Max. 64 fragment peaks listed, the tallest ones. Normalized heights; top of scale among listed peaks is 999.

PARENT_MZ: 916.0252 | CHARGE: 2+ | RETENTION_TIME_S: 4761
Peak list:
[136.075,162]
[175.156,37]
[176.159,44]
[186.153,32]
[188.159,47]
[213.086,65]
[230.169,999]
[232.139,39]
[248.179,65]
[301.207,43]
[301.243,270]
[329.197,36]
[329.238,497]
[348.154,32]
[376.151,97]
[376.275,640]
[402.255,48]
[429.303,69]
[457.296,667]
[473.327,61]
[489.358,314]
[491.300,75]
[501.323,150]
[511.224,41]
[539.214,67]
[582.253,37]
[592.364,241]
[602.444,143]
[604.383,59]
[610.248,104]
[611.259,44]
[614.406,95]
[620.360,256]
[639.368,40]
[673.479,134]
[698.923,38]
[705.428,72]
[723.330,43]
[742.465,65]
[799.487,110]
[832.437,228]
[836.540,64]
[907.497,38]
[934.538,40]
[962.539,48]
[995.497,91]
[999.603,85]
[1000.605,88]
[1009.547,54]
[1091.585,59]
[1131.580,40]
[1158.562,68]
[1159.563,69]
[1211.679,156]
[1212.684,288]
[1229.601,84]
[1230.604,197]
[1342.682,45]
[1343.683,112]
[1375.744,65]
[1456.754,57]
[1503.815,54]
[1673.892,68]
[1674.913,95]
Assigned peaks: 376.275: y1 +K[+229.1629], 489.358: y2 +I, 602.444: y3 +I, 673.479: y4 +A, 836.540: y5 +Y, 999.603: y6 +Y, 1211.679: y8 +PD, 329.238: b1 +[+229.1629]-V, 457.296: b2 +Q, 620.360: b3 +Y, 832.437: b5 +PD, 995.497: b6 +Y, 1158.562: b7 +Y, 1229.601: b8 +A, 1342.682: b9 +I, 301.243: a1, 429.303: a2, 592.364: a3, 213.086: internal PD, 376.151: internal YPD, 539.214: internal YPDY, 610.248: internal PDYYA, 723.330: internal PDYYAI, 136.075: Y immonium, 230.169: tag ion, 1000.605: y6 M+1, 1159.563: b7 M+1
Sequence: [+229.1629]-VQYPDYYAIIK[+229.1629] (firm, 99%)
Mods: a TMT 6/10/11-plex tag on the N-terminus and a TMT 6/10/11-plex tag on K11 | Share of listed intensity explained: 69% | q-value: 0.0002

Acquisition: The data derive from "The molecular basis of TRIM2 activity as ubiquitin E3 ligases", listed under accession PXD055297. The study covers Homo sapiens and Mus musculus. Proteins were proteolysed with trypsin. Fragmentation type: HCD.